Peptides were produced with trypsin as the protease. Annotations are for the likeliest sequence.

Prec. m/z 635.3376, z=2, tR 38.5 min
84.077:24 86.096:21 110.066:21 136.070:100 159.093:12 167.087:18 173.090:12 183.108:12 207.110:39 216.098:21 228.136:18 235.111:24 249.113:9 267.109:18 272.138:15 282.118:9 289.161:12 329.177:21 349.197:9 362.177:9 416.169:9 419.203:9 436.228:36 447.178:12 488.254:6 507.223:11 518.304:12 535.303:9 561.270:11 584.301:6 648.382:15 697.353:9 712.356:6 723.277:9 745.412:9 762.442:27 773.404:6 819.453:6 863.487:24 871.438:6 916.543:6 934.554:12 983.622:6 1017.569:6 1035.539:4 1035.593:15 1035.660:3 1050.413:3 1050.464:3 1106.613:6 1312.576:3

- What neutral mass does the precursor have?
  1268.661 Da [(m/z − 1.00728) × 2].

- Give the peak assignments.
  {"imm(L/I)": 86.10, "a2": 207.11, "b2": 235.11, "y2-NH3": 272.14, "y2": 289.16, "y3-NH3": 419.20, "y3": 436.23, "y9++": 518.30, "y4": 535.30, "y5": 648.38, "y6-NH3": 745.41, "y6": 762.44, "y7": 863.49, "y8-H2O": 916.54, "y8": 934.55, "y9-H2O": 1017.57, "y9": 1035.54, "y10": 1106.61}

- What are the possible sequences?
  YATATNLVFNR
Conf.: 99%
Alternatives: none close

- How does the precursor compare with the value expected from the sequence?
  Calculated m/z: 635.3329; error: +7.3 ppm.

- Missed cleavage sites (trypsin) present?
  There are none.